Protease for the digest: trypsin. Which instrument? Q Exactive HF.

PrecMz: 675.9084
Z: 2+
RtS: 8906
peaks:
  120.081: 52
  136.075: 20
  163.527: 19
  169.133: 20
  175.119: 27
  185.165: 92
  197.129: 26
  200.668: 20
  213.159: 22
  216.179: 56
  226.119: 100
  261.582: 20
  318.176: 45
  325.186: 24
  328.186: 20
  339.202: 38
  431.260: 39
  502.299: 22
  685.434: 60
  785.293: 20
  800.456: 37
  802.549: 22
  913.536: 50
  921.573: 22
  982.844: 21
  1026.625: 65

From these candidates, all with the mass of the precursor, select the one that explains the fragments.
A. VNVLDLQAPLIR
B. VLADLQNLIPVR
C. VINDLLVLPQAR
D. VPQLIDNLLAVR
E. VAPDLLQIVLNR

Result: D, VPQLIDNLLAVR. Series b and y, matched ions: 1 for A, 2 for B, 2 for C, 7 for D and 1 for E.

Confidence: 99%
Fragment annotation: 169.133 is a2, 175.119 is y1, 197.129 is b2, 325.186 is b3, 339.202 is internal PQL, 685.434 is y6, 800.456 is y7, 913.536 is y8, 1026.625 is y9